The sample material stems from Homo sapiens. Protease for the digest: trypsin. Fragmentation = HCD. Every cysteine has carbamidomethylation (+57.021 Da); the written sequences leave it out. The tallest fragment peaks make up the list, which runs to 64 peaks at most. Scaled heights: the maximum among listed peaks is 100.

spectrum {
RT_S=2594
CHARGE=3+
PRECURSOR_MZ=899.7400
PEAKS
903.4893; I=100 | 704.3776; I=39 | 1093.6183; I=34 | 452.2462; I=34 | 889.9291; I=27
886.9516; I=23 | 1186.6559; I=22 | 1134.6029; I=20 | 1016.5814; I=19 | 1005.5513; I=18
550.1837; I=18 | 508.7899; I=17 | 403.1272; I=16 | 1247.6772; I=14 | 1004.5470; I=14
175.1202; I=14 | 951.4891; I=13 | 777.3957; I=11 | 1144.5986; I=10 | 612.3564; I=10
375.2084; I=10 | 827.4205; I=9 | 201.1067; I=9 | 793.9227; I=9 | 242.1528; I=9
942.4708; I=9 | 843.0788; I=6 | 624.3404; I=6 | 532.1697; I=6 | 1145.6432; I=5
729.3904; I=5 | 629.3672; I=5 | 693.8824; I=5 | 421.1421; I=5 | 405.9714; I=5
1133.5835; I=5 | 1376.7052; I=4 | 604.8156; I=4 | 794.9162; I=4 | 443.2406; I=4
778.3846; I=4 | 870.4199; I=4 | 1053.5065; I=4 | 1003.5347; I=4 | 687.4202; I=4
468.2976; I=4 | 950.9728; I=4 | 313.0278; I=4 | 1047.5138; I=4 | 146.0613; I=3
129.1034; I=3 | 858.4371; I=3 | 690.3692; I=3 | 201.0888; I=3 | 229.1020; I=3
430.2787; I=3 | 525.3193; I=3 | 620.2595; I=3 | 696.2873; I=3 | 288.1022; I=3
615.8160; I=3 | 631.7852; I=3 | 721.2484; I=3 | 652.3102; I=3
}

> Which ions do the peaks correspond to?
{"175.1202": "y1", "201.0888": "internal-EA", "242.1528": "internal-LQ", "375.2084": "y7(2+)", "443.2406": "y9-H2O(2+)", "452.2462": "y9(2+)", "468.2976": "y4", "508.7899": "y10(2+)", "525.3193": "y5", "612.3564": "y6", "629.3672": "y12(2+)", "693.8824": "y13(2+)", "729.3904": "y14(2+)", "793.9227": "y15(2+)", "858.4371": "y16(2+)", "886.9516": "y17(2+)", "903.4893": "y9", "942.4708": "y18-NH3(2+)", "950.9728": "y18(2+)", "1016.5814": "y10"}

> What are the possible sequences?
CLESM[+15.9949]CQGEEAELQLPGHSGPPVR, 90%